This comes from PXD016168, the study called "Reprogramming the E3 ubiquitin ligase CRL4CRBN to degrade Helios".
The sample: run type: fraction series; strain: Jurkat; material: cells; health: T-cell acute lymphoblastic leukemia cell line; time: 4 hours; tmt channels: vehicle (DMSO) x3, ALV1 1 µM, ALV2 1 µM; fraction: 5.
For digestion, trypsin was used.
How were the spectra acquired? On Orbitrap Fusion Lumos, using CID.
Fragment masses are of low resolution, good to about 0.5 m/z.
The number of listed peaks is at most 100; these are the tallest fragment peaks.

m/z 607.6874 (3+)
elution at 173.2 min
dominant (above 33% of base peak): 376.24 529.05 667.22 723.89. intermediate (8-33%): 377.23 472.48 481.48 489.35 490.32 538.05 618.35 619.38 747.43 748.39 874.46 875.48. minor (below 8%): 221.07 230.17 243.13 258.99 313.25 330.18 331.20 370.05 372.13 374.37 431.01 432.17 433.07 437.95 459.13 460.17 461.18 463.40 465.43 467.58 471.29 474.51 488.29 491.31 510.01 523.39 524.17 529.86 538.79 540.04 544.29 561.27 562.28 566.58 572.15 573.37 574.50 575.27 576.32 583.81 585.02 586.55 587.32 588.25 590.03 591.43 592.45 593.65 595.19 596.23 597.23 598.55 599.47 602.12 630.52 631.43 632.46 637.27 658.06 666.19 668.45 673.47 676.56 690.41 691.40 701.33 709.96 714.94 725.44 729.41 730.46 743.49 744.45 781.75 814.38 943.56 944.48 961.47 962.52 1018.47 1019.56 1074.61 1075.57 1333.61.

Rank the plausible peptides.
(tmt)-TTPTLMSLEELK(tmt)
Match probability: 99%

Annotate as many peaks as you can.
b11++ (723.89), b10++ (667.22), y1 (376.24), b8-H2O++ (529.05), y2 (489.35), y1 isotope (377.23), b8++ (538.05), y3 (618.35), y4 (747.43), b7-H2O++ (472.48), b6 (874.46), b7++ (481.48), b5 (743.49), b7 (961.47), y8++ (596.23), b5 isotope (744.45), b8 (1074.61), b7-H2O (943.56), y4-H2O (729.41), b2 (432.17)

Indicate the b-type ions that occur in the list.
b2, b5, b6, b7, b8, b10 and b11.

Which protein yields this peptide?
Ubiquitin-associated and SH3 domain-containing protein A (UBASH3A, P57075), residues 522 to 533.

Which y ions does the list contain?
y1, y2, y3, y4 and y8.

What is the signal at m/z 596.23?
m/z 596.23 is assigned as y8++, that is, the last 8 residues (LMSLEELK), charge 2+.